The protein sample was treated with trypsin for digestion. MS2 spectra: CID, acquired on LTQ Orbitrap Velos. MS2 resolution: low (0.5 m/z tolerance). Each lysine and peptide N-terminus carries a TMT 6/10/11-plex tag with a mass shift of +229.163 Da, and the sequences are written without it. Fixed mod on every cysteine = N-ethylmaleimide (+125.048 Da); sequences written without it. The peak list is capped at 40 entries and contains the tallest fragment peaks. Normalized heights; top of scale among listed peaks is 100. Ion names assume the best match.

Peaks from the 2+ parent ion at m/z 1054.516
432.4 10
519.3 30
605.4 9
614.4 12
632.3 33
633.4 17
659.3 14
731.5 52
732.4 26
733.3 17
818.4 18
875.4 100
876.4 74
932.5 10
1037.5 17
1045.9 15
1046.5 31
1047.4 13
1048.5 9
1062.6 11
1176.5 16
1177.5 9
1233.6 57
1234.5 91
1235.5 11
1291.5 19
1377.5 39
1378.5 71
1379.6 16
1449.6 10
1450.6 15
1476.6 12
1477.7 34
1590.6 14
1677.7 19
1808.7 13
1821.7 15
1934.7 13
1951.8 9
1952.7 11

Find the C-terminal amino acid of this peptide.
R = arginine.

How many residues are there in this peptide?
Number of residues: 17.

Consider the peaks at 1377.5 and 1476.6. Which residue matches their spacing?
The difference is 99.1, which corresponds to valine (V), residue mass 99.1.

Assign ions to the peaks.
* 659.3 = y5
* 875.4 = y7
* 1176.5 = y10
* 1377.5 = y12
* 1476.6 = y13
* 432.4 = b2
* 519.3 = b3
* 632.3 = b4
* 731.5 = b5
* 818.4 = b6
* 932.5 = b7
* 1233.6 = b10
* 1449.6 = b12
* 614.4 = b4-H2O
* 633.4 = b4 isotope
* 732.4 = b5 isotope
* 1177.5 = y10 isotope

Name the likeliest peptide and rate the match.
1. AMSLVSNEGDSEQNEIR [0.99]

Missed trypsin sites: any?
No site was missed.

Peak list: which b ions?
b2, b3, b4, b5, b6, b7, b10 and b12.

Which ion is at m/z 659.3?
m/z 659.3 is due to y5, that is, the last 5 residues (QNEIR), charge 1+.

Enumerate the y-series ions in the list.
y5, y7, y10, y12 and y13.